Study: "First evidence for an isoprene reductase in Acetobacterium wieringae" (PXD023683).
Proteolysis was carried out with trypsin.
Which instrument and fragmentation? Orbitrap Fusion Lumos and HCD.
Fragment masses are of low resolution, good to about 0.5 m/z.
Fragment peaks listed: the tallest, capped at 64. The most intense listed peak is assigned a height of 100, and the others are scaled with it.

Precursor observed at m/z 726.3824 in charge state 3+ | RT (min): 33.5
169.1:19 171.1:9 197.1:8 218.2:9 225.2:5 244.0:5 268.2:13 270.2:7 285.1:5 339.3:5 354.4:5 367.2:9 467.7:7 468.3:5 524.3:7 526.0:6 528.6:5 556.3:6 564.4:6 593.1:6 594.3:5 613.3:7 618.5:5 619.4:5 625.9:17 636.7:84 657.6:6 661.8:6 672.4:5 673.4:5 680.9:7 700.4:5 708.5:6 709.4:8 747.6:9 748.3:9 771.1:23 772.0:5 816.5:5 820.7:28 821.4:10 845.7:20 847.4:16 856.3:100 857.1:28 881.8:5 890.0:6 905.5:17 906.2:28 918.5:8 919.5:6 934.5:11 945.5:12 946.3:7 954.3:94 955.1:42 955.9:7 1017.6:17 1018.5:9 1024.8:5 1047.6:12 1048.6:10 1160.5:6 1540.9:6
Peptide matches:
* VIQNHDINLIVANDELNSR [0.99]
Formula: C92H153N29O32
Theoretical neutral mass: 2176.1236 Da
Mass error: +0.8 ppm
Matched intensity: 16%
Observed mass: 2176.125 Da
Order not shown by the fragments: V1-Q3, N4-D6, I7-N8, E15-R19
What each peak is: b3(2+) 171.1 | b6(2+) 354.4 | y6(2+) 367.2 | b8(2+) 467.7 | b9(2+) 524.3 | a5 564.4 | y5 618.5 | y7 847.4 | y8 918.5 | y8 iso1 919.5 | b8 934.5 | y9 1017.6 | y9 iso1 1018.5 | b9 1047.6 | b9 iso1 1048.6 | b10 1160.5